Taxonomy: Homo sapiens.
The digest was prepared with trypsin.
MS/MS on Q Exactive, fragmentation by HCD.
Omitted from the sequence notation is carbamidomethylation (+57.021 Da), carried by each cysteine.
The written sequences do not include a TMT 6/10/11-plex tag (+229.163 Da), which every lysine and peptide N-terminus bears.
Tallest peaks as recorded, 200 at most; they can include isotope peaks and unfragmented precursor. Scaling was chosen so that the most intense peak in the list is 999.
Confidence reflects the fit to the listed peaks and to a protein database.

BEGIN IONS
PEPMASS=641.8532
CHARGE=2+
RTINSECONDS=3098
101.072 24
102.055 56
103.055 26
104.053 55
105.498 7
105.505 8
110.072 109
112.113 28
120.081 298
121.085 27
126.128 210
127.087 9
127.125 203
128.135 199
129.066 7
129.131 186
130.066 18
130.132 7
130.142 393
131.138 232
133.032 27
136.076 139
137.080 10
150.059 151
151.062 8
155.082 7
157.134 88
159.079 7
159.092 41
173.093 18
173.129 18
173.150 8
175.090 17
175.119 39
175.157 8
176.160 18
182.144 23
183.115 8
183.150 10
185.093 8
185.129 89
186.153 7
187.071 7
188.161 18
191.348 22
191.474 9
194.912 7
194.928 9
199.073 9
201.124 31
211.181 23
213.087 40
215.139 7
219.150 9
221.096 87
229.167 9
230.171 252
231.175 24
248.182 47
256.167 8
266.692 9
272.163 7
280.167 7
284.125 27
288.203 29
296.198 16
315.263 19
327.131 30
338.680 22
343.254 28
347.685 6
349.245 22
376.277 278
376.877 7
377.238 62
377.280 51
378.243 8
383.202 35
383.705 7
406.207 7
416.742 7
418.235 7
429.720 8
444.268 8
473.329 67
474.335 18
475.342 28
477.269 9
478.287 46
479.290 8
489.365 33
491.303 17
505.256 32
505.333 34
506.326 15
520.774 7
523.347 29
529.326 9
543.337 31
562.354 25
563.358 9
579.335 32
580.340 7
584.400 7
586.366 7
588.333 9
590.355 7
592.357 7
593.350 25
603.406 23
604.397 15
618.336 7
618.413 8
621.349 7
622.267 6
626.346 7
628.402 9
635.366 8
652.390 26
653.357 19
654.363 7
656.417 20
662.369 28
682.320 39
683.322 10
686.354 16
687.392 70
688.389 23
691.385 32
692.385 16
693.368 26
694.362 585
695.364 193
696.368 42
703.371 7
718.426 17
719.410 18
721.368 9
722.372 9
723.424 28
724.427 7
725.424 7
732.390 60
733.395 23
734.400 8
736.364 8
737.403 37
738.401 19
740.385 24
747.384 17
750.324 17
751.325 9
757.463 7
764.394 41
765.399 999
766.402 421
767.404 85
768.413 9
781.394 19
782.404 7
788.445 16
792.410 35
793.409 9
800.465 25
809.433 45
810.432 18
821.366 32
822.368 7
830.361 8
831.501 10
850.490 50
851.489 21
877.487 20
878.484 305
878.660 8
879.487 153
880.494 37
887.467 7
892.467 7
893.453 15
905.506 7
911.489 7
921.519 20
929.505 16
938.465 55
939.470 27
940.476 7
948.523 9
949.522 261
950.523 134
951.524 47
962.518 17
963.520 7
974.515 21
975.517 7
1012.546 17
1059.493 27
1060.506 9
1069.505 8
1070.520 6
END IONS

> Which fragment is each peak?
104.053 Imm-M; 120.081 Imm-F; 121.085 Imm-F isotope; 126.128 reporter ion; 127.125 reporter ion; 128.135 reporter ion; 129.131 reporter ion; 130.132 reporter ion; 130.142 reporter ion; 131.138 reporter ion; 150.059 y(1); 151.062 y(1) isotope; 157.134 AI-CO internal; 185.129 AI internal; 187.071 DA internal; 221.096 y(2); 230.171 tag ion; 231.175 tag ion isotope; 256.167 AIA internal; 349.245 a(1); 377.238 b(1); 378.243 b(1) isotope; 478.287 b(2); 479.290 b(2) isotope; 579.335 b(3); 580.340 b(3) isotope; 686.354 y(7)-H2O; 694.362 b(4); 695.364 b(4) isotope; 696.368 b(4) 2nd isotope; 737.403 a(5); 738.401 a(5) isotope; 747.384 b(5)-H2O; 765.399 b(5); 766.402 b(5) isotope; 767.404 b(5) 2nd isotope; 768.413 b(5) 3rd isotope; 850.490 a(6); 851.489 a(6) isotope; 878.484 b(6); 879.487 b(6) isotope; 880.494 b(6) 2nd isotope; 949.522 b(7); 950.523 b(7) isotope; 951.524 b(7) 2nd isotope

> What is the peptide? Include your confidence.
FTTDAIALAM (0.99)

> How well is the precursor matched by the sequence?
+6.0 ppm, based on a calculated m/z of 641.8494.

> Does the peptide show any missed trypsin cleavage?
Zero.

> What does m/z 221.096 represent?
Identity of m/z 221.096: y(2) - the last 2 residues (AM), charge 1+.